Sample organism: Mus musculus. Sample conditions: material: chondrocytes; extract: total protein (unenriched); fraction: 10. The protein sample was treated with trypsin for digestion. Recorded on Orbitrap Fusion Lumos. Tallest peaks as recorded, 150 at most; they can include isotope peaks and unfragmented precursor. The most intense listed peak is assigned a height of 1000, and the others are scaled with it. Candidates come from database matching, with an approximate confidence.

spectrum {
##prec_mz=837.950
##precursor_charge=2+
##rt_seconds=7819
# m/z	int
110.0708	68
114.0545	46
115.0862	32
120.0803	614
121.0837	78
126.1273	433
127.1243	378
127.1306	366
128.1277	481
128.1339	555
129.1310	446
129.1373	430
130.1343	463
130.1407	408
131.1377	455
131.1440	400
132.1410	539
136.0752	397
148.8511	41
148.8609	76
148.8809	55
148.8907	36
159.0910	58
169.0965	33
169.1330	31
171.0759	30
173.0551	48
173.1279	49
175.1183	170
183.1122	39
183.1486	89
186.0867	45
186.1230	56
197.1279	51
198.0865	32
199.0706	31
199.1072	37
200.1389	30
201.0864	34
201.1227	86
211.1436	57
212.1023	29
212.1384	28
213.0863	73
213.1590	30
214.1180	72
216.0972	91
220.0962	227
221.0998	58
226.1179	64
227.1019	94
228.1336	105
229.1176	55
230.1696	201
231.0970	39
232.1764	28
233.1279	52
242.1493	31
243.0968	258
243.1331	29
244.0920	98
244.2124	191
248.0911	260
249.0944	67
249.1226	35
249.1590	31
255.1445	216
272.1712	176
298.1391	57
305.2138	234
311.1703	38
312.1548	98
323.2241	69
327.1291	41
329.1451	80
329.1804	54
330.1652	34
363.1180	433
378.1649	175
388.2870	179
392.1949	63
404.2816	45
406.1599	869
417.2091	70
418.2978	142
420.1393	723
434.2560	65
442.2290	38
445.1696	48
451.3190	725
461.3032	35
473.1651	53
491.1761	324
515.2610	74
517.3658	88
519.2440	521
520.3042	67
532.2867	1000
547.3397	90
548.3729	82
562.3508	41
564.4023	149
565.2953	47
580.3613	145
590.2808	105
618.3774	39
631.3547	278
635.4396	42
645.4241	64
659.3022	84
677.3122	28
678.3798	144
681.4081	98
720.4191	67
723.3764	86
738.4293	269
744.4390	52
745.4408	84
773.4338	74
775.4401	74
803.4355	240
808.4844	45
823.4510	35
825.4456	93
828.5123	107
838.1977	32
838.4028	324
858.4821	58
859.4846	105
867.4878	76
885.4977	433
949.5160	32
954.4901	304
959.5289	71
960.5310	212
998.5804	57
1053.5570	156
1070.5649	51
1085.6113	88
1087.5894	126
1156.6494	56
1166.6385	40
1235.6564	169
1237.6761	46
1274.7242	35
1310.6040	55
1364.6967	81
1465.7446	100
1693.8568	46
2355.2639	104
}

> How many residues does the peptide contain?
Peptide length = 12 residues.

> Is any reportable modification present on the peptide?
Yes - acetylation on the N-terminus and a TMTpro tag on K12.

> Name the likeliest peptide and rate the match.
- [+42.0106]-AEYLASIFGTEK[+304.2071] (prob. 0.99)

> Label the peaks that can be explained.
451.3190: y1, 580.3613: y2, 681.4081: y3, 738.4293: y4, 885.4977: y5, 998.5804: y6, 1085.6113: y7, 1156.6494: y8, 114.0545: b1, 243.0968: b2, 406.1599: b3, 519.2440: b4, 590.2808: b5, 677.3122: b6, 562.3508: y2-H2O, 720.4191: y4-H2O, 867.4878: y5-H2O, 659.3022: b6-H2O, 378.1649: a3, 120.0803: imm(F), 136.0752: imm(Y), 305.2138: intact tag, 126.1273: reporter, 127.1243: reporter, 127.1306: reporter, 128.1277: reporter, 128.1339: reporter, 129.1310: reporter, 129.1373: reporter, 130.1343: reporter, 130.1407: reporter, 131.1377: reporter, 131.1440: reporter, 132.1410: reporter, 121.0837: imm(F) iso1

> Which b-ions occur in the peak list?
b1, b2, b3, b4, b5 and b6.

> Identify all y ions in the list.
y1, y2, y3, y4, y5, y6, y7 and y8.

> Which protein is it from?
Splicing factor U2AF 35 kDa subunit (U2af1, Q9D883), residues 2 to 13 (shared; other genes: 2).

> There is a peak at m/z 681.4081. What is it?
mz=681.4081; ion=y3; description=the last 3 residues (TEK), charge 1+